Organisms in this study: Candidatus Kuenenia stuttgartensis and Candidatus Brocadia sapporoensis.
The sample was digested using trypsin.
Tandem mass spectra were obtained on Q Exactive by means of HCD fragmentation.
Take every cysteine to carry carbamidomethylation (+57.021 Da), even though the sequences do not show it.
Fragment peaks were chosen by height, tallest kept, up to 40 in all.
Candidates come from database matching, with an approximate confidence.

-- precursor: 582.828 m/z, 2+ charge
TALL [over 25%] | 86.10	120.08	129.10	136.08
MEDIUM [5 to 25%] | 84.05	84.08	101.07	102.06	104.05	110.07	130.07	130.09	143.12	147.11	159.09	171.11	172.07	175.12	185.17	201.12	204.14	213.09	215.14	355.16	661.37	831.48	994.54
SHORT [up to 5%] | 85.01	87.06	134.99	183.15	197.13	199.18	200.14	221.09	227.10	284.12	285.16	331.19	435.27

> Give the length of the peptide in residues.
It has 10 residues.

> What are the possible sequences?
AVYGLPELFR
P(correct): 0.99
Other possibilities: none

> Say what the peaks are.
84.05 (immonium E-H2O); 86.10 (immonium L/I); 102.06 (immonium E); 120.08 (immonium F); 136.08 (immonium Y); 143.12 (a2+); 171.11 (b2+); 175.12 (y1+); 221.09 (int YG); 227.10 (int PE); 331.19 (y5++); 435.27 (y3+); 661.37 (y5+); 831.48 (y7+); 994.54 (y8+)

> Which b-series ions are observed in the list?
b2.

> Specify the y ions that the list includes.
y1, y3, y5, y7 and y8.

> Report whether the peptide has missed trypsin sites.
No site was missed.

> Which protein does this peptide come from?
N-acetyl-gamma-glutamyl-phosphate reductase (argC, Q1PXW4, Kuenenia stuttgartiensis), residues 127 to 136; the same sequence is also encoded elsewhere (other genes: 1).